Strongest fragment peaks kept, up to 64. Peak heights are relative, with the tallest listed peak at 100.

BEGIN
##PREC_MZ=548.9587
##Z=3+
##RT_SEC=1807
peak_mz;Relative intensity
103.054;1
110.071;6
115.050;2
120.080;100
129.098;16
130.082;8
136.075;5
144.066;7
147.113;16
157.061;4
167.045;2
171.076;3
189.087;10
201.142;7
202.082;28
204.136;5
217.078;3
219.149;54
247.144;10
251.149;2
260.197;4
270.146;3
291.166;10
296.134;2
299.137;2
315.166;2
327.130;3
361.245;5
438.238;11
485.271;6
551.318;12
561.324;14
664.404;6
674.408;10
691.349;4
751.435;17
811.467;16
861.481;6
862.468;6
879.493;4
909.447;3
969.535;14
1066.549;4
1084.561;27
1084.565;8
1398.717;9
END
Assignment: FVSNIDGTHIAETLK
How sure: weak, 50%
Other possibilities: FVSNIDGTHLAETLK - weak, 50%
These differ only by I and L, which have the same mass.
Precursor neutral mass: 1643.854 Da
Fragment ions, taking the likeliest candidate:
110.071 imm. H
120.080 imm. F
147.113 y1
202.082 SN internal
219.149 a2
247.144 b2
251.149 HI internal
260.197 y2
296.134 GTH internal
315.166 SNI internal
361.245 y3
485.271 y9++
561.324 y5
674.408 y6
691.349 y13-NH3++
811.467 y7
969.535 y9
1084.565 y10
1398.717 y13

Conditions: Protein cleavage by trypsin.